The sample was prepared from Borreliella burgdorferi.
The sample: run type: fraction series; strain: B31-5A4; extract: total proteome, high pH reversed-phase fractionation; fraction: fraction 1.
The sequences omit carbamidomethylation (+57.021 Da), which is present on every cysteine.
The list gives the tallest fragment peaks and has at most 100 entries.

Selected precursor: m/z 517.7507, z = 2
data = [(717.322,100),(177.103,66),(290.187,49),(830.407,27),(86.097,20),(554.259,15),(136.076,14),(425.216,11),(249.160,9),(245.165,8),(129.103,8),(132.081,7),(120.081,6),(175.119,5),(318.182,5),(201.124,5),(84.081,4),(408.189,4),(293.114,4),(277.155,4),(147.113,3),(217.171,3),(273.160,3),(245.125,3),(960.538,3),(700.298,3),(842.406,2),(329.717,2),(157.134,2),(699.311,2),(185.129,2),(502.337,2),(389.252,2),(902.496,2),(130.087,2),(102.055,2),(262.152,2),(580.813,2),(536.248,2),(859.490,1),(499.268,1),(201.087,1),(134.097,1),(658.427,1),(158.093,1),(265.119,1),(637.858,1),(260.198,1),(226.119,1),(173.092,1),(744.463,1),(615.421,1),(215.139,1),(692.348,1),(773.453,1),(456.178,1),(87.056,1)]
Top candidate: unknown
Observed mass: 1033.487 Da